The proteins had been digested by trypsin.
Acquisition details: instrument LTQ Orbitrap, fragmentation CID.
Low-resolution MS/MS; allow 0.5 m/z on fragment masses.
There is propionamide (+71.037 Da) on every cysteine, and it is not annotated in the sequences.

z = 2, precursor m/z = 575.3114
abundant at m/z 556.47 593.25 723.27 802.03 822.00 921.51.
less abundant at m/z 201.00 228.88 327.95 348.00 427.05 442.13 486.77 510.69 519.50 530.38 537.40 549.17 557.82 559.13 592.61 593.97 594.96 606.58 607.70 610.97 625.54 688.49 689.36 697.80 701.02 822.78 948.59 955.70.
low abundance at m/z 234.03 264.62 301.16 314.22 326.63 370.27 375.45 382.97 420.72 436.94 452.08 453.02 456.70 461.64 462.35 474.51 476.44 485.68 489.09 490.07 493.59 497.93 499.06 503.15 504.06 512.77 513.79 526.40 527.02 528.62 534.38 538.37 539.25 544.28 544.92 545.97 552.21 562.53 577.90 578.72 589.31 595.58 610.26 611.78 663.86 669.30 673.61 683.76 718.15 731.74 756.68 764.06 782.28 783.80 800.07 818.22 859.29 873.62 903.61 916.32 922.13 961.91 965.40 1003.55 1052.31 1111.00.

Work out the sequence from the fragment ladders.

Neutral precursor mass: 1148.608 Da, from m/z 575.3114 at charge 2+.

Here is the y series, read from the C-terminus and starting from water plus a proton (19.018):
y2 234.03: +215.01 = a gap that may be K/Q + S, or N + T (this step gives no order)
y3 348.00: +113.97 = N
y(n) 723.27: +375.27 = a gap, left open
y(n) 822.00: +98.73 = V
y(n) 921.51: +99.51 = V
The last y ion falls 228.11 short of MH+, which corresponds to a gap that may be D + L/I, or E + V, or M + P, or N + N (this step gives no order)

b ions, from the N-terminus, starting at a proton (1.007):
b2 228.88: +227.87 = a gap that may be D + L/I, or E + V, or M + P, or N + N (this step gives no order)
b3 327.95: +99.07 = V
b4 427.05: +99.10 = V
b6 689.36: +262.31 = a gap that may be D + F, or D + M(+15.99), or M + M, or V + Y (this step gives no order)
b8 916.32: +226.96 = a gap that may be A + R, or K/Q + V, or L/I + N (this step gives no order)
b9 1003.55: +87.23 = S
Remainder from the last b ion to MH+ minus water: 128.05 = K/Q

Given the precursor mass, the b ion at 689.36 and the y ion at 348.00 break bonds that are 113.26 apart: L/I

What the steps support is (227.87 Da)VV(262.31 Da)LNS(K/Q); they leave the rest open. Any L could be I.

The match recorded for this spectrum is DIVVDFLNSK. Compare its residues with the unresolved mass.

227.87 = DI (calculated 228.111)
262.31 = DF (calculated 262.095)
Whole peptide: calculated 1148.608 Da, measured 1148.608.

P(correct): 95%
Fragment annotation:
m/z 201.00: a2
m/z 228.88: b2
m/z 234.03: y2
m/z 327.95: b3
m/z 348.00: y3
m/z 427.05: b4
m/z 689.36: b6
m/z 723.27: y6
m/z 822.00: y7
m/z 916.32: b8
m/z 921.51: y8
m/z 1003.55: b9